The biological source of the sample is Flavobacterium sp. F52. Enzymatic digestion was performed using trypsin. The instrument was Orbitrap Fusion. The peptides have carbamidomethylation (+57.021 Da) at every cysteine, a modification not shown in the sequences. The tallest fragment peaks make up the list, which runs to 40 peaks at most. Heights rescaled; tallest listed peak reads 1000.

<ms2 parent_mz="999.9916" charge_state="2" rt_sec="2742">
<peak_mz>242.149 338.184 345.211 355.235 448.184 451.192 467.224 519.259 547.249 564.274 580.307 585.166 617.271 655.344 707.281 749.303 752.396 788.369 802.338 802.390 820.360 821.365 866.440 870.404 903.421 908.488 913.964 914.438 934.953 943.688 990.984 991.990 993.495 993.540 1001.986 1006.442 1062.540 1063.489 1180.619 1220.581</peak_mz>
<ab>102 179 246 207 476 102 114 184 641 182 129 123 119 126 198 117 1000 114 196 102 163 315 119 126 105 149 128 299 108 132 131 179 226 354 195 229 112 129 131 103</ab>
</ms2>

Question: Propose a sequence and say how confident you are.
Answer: DGFQVCLWQLPYFTPK
Reliability: high

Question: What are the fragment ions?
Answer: y3 345.211 | b4 448.184 | a5 519.259 | b5 547.249 | y5 655.344 | b6 707.281 | y6 752.396 | b7 820.360 | y14 2+ 913.964 | prec-H2O 2+ 990.984 | y8 993.540 | b8 1006.442
Probable co-eluting peptide: IQIYFNSAFGNYIEYR/2 at m/z 999.49, with b2 242.149 | y2 338.184 | b3 355.235 | y3 467.224 | y4 580.307 | b7 866.440 | y7 914.438